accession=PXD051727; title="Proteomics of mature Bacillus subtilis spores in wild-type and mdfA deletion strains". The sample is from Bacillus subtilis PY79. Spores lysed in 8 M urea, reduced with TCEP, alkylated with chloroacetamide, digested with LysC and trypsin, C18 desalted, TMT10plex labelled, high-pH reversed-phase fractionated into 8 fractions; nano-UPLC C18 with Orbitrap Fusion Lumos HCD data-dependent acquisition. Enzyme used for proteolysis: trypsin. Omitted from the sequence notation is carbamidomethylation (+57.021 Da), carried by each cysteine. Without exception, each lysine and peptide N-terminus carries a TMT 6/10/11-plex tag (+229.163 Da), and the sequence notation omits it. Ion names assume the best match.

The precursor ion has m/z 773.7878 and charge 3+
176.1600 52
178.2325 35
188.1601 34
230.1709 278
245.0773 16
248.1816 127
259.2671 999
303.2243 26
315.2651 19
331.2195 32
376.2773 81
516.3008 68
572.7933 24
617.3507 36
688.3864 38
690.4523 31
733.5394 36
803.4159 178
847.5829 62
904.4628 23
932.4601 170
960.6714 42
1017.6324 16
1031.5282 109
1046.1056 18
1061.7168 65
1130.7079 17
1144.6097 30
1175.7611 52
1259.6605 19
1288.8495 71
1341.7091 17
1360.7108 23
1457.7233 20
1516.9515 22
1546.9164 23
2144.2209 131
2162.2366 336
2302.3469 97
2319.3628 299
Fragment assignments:
376.2773,y1+ +K
733.5394,y2+ +K
847.5829,y3+ +N
960.6714,y4+ +L
1061.7168,y5+ +T
1175.7611,y6+ +N
1288.8495,y7+ +L
1516.9515,y9+ +EV
331.2195,b1+ +T
516.3008,b3+ +GQ
617.3507,b4+ +T
688.3864,b5+ +A
803.4159,b6+ +D
932.4601,b7+ +E
1031.5282,b8+ +V
1144.6097,b9+ +L
303.2243,a1+
904.4628,a7+
2319.3628,precursor+
230.1709,tag ion
Candidate sequences:
1. TGQTADEVLNTLNKK | 99%
Error: +0.1 ppm; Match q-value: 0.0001; Protein's organism: Bacillus subtilis; Precursor neutral mass: 2318.342 Da; Residues whose order the peaks leave open: G2-Q3